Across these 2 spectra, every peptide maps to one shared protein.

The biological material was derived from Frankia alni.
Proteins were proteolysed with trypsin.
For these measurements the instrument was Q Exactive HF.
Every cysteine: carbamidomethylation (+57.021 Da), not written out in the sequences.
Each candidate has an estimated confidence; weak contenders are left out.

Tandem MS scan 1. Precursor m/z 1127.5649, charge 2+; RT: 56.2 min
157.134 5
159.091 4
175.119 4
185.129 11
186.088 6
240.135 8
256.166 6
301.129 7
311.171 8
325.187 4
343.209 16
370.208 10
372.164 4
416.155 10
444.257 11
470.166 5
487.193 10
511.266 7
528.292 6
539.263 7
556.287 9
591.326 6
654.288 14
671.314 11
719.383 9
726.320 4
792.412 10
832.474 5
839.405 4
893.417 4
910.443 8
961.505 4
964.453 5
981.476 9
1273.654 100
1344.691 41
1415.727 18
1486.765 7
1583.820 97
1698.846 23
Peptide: ALANWDPAAAPSQEIQFTPAR - 0.99
Fragment ions: y1 (175.119), y3 (343.209), y4 (444.257), y5 (591.326), y6 (719.383), y7 (832.474), y8 (961.505), y11 (1273.654), y12 (1344.691), y13 (1415.727), y14 (1486.765), y15 (1583.820), y15^2+ (792.412), y16 (1698.846), b2 (185.129), b3 (256.166), b4 (370.208), b5 (556.287), b6 (671.314), b8 (839.405), b9 (910.443), b10 (981.476), b5-NH3 (539.263), b6-NH3 (654.288), b9-NH3 (893.417), b10-NH3 (964.453), a2 (157.134), a5 (528.292), AN internal (186.088), PAA internal (240.135), NW internal (301.129), PAAA internal (311.171), ANW internal (372.164), NWD internal (416.155), ANWD internal (487.193), immonium W (159.091)

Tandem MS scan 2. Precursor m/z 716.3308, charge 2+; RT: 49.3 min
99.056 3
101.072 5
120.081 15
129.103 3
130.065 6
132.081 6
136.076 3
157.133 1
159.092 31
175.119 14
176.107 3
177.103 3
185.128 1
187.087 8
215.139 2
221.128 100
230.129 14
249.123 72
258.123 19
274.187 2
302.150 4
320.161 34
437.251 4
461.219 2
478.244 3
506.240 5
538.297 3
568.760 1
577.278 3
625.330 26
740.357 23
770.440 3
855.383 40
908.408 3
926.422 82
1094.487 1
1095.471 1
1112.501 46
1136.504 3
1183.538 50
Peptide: TFAWADDSTYVR - 0.99
Fragment ions: y1 (175.119), y2 (274.187), y3 (437.251), y4 (538.297), y5 (625.330), y6 (740.357), y7 (855.383), y8 (926.422), y9 (1112.501), y10 (1183.538), b2 (249.123), b3 (320.161), b4 (506.240), b5 (577.278), y8-H2O (908.408), y9-H2O (1094.487), y9-NH3 (1095.471), b3-H2O (302.150), a2 (221.128), a4 (478.244), AW-CO internal (230.129), AW internal (258.123), immonium F (120.081), immonium Y (136.076), immonium W (159.092)

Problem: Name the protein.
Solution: Aconitate hydratase A (acnA, Q0RP21).

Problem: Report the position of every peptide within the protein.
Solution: ALANWDPAAAPSQEIQFTPAR (58-78), TFAWADDSTYVR (671-682).

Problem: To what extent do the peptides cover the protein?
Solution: The peptides cover 33 of the 927 residues, i.e. 4%.